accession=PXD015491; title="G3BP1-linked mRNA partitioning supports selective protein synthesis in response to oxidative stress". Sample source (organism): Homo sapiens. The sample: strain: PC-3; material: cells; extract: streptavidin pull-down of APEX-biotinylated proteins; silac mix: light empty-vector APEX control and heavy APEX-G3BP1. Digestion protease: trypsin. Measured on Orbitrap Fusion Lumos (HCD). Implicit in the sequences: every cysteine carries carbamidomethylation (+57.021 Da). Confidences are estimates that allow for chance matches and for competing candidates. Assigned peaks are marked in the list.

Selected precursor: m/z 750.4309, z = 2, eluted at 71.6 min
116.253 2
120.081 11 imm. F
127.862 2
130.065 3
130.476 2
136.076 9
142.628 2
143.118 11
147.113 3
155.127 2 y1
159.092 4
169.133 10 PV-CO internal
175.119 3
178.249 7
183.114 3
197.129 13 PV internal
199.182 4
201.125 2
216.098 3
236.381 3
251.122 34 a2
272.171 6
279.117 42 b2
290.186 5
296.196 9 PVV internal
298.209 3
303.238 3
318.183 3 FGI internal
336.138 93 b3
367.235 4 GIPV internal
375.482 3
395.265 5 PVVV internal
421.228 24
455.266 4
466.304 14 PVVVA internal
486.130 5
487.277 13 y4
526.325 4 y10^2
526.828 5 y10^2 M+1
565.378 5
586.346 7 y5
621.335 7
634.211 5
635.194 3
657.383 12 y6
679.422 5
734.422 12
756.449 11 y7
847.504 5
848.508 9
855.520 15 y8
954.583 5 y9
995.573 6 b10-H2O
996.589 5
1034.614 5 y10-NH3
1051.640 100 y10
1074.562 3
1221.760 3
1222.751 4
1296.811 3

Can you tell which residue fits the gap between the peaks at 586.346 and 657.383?
Spacing 71.037 -> alanine (A), residue mass 71.037.

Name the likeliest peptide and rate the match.
- MFGIPVVVAVNAFK(+8.01)	confident, 99%

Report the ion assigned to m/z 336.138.
At m/z 336.138: b3, corresponding to the first 3 residues (MFG), charge 1+.

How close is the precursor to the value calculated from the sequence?
Using the theoretical m/z of 750.4303, one obtains an error of +0.7 ppm.